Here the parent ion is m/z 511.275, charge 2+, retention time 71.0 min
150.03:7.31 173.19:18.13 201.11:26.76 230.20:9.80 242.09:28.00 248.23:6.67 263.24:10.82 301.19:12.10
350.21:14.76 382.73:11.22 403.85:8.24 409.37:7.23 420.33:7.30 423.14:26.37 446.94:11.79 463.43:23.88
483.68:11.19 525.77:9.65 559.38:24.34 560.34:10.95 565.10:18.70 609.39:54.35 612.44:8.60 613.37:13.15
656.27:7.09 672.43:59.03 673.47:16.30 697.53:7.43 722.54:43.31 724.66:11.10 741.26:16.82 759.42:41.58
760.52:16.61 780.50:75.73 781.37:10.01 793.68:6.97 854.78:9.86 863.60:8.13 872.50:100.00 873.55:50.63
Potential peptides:
#1 LKEGMLSIM, 99%
Modified residues: none; Calculated monoisotopic mass: 1020.5348 Da; Cleavages seen: 5 of 8; Protein match: Complement C5 (C5, P01031); Stretches of unproven order: L1-K2, E3-M5
Matched peaks:
mz,ion
150.03,y1
242.09,b2
263.24,y2
350.21,y3
463.43,y4
559.38,b5
560.34,b5 isotope
672.43,b6
673.47,b6 isotope
759.42,b7
760.52,b7 isotope
780.50,y7
781.37,y7 isotope
872.50,b8
873.55,b8 isotope

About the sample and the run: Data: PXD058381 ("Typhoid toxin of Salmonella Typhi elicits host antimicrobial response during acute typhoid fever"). The sample material stems from Homo sapiens. Proteins were subjected to digestion with trypsin. For these measurements the instrument was LTQ Orbitrap Elite and fragmentation was done by CID. Fragments were measured at unit resolution, so match them within 0.5 m/z.